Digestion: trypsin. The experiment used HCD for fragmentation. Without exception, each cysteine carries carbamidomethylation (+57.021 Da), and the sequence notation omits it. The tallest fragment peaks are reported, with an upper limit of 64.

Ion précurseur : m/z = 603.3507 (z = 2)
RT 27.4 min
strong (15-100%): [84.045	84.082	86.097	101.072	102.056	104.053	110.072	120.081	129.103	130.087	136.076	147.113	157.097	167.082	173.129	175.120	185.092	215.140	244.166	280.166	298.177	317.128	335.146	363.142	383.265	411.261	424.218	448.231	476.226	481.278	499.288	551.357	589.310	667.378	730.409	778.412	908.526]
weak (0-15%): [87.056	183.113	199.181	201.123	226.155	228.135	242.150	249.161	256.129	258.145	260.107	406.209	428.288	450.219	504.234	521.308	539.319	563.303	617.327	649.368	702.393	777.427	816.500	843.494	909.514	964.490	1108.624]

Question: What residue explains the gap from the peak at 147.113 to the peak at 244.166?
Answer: Taking the difference yields 97.053, in agreement with proline (P), residue mass 97.053.

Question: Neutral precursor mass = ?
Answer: The expression (m/z − 1.00728) × 2 evaluates to 1204.687 Da.

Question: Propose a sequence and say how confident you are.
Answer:
1) PSILQPAPGTPK (0.99)

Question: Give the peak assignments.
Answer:
86.097 imm L/I
667.378 y7
185.092 b2
298.177 b3
499.288 y5
280.166 b3-H2O
244.166 y2
147.113 y1
167.082 b2-H2O
129.103 y1-H2O
84.082 imm K-NH3
84.045 imm Q-NH3
130.087 y1-NH3
173.129 int SI-CO
411.261 b4
157.097 a2
778.412 y8-NH3
101.072 imm Q
481.278 y5-H2O
908.526 y9
424.218 int PAPGT
383.265 a4
201.123 int SI
649.368 y7-H2O
242.150 int LQ
256.129 int PGT
777.427 y8-H2O
226.155 y2-H2O
183.113 int SI-H2O
539.319 b5
521.308 b5-H2O

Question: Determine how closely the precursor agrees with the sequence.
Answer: The m/z calculates to 603.3481, so the error is +4.4 ppm.